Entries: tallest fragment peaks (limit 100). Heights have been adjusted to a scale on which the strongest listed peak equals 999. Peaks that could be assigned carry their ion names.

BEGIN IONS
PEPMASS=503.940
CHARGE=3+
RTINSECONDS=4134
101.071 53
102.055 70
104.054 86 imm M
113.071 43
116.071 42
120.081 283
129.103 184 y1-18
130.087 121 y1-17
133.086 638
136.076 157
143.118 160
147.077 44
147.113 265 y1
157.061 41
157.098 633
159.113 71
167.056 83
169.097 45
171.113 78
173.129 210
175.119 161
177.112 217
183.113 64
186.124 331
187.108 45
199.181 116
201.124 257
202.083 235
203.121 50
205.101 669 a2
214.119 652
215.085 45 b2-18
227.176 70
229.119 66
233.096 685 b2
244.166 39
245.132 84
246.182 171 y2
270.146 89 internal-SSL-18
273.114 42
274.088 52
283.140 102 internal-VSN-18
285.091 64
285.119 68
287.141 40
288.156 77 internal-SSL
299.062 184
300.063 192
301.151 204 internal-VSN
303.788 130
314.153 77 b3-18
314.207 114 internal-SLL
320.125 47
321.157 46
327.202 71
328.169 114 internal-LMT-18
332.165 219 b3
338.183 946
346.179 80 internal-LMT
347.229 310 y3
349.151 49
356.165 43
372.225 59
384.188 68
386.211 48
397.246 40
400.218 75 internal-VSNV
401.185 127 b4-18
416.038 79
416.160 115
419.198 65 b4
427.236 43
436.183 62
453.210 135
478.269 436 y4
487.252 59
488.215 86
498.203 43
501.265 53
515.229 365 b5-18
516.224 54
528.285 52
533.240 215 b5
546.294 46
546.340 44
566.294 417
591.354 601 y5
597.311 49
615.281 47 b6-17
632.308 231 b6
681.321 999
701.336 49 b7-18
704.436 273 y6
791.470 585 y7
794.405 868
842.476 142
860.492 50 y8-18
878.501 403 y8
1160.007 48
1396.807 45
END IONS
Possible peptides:
  TMVSNVSSLLMTVK [almost certain, 99%]
Monoisotopic mass: 1508.7942 Da | Share of listed intensity explained: 40% | Bonds covered: 12 of 13 | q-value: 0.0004 | Neutral mass: 1508.798 Da | Stretches of unproven order: T1-M2

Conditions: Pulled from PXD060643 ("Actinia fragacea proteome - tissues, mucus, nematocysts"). Material from Actinia fragacea was analysed. The protein sample was treated with trypsin for digestion. The spectra come from Q Exactive HF, and fragmentation was by HCD.